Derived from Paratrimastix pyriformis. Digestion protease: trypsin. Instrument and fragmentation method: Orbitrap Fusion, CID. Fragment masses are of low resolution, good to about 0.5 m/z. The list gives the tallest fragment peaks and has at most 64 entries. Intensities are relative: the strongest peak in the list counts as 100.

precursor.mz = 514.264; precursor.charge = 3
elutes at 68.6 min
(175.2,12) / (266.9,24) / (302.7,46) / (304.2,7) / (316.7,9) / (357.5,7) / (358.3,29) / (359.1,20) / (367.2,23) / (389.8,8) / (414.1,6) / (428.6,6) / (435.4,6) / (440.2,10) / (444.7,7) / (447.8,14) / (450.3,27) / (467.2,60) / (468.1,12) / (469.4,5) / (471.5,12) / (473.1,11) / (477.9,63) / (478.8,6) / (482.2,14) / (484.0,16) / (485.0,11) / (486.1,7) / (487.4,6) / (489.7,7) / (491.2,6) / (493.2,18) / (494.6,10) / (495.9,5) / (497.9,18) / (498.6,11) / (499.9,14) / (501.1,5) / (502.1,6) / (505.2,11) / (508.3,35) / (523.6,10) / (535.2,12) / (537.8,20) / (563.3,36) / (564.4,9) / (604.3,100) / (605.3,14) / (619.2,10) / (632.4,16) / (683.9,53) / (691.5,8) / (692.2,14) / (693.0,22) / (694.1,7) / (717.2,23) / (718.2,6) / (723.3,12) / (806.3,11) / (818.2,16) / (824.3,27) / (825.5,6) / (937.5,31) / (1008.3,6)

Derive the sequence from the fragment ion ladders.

Precursor m/z = 514.264, charge = 3+, neutral mass = 1539.770 Da.

y ions: C-terminus first, starting mass water plus a proton (19.018):
y1 175.2: +156.2 = R
y2 304.2: +129.0 = E
y3 467.2: +163.0 = Y
y4 604.3: +137.1 = H
y5 717.2: +112.9 = L/I
y6 818.2: +101.0 = T
Subtract the last y ion from the whole peptide (MH+): 722.6 = an unresolved gap

Start at 1.007 (a proton) and follow the b series from the N-terminus:
b2 450.3: +449.3 = maybe G + Y, after taking off the terminal +229.16; order not shown
b3 563.3: +113.0 = L/I
b4 723.3: +160.0 = C(+57.02)
b5 824.3: +101.0 = T
b6 937.5: +113.2 = L/I

These singly charged ions give only part of the sequence: (449.3 Da)LC(+57.02)TLHYER. Each L may be isoleucine.

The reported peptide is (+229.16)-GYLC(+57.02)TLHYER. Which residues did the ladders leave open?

449.3: (+229.16)-GY, 449.248 by calculation
Peptide mass: 1539.771 Da (calculated).

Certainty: 0.99
Peak assignments:
| m/z | ion |
|---|---|
| 604.3 | y4 |
| 467.2 | y3 |
| 683.9 | b9(2+) |
| 302.7 | y4(2+) |
| 563.3 | b3 |
| 508.3 | p-H2O(3+) |
| 937.5 | b6 |
| 450.3 | b2 |
| 824.3 | b5 |
| 717.2 | y5 |
| 818.2 | y6 |
| 605.3 | y4+i |
| 723.3 | b4 |
| 175.2 | y1 |
| 535.2 | a3 |
| 468.1 | y3+i |
| 806.3 | b5-H2O |
| 564.4 | b3+i |
| 304.2 | y2 |
| 489.7 | y7(2+) |
| 825.5 | b5+i |
| 718.2 | y5+i |
| 469.4 | b6(2+) |